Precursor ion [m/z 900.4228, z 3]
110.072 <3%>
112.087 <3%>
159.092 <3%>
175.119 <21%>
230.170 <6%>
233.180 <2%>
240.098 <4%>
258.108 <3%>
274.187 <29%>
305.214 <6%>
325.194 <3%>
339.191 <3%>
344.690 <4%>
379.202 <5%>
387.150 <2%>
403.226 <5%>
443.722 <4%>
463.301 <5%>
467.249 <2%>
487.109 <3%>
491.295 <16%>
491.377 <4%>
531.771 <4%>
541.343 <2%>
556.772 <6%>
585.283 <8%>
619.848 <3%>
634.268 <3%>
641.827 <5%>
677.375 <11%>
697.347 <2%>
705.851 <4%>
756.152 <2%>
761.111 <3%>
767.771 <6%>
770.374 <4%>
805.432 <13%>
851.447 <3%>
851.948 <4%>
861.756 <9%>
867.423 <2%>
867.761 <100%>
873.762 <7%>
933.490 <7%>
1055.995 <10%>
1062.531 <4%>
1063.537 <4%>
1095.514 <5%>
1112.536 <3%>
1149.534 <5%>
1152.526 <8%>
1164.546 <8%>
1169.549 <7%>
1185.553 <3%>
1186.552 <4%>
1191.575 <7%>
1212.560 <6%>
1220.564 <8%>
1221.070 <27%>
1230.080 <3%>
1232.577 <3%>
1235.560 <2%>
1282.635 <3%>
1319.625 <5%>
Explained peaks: imm(R-NH3) 112.09; imm(W) 159.09; y1 175.12; internal QE-H2O 240.10; internal QE 258.11; y2 274.19; intact tag 305.21; y5(2+) 344.69; y6-H3PO4(2+) 379.20; internal QEE 387.15; y3 403.23; y7-H3PO4(2+) 443.72; a1 463.30; b1 491.30; y9-H3PO4(2+) 556.77; y10-H3PO4(2+) 585.28; y10(2+) 634.27; y11-H3PO4(2+) 641.83; b2 677.38; y12-H3PO4(2+) 705.85; y13-H3PO4(2+) 770.37; b3 805.43; p-H3PO4(3+) 867.76; b4 933.49; y17-H3PO4(2+) 1056.00; b5 1062.53; b5 isotope 1063.54; y9-H3PO4 1112.54; b16-H3PO4(2+) 1164.55; y10-H3PO4 1169.55; b6 1191.58; y11-H3PO4 1282.64; b7 1319.63
Call: (tmtpro)-WWQQEEQLGPEES(ph)REEVR (confidence 99%)
PTMs: a TMTpro tag on the N-terminus and phosphorylation on S13; Calculated mass: 2698.2349 Da; Explained intensity: 69%; Cleavages seen: 12 of 17; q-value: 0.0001; Stretches of unproven order: G9-S13, R14-E15

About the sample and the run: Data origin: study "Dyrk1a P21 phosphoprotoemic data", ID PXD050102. Origin (species): Mus musculus. Sample conditions: material: whole brain; time: postnatal day 21; extract: phosphopeptide immunoaffinity enrichment. Proteolysis was carried out with trypsin. Instrument: Orbitrap Fusion (fragmentation by HCD).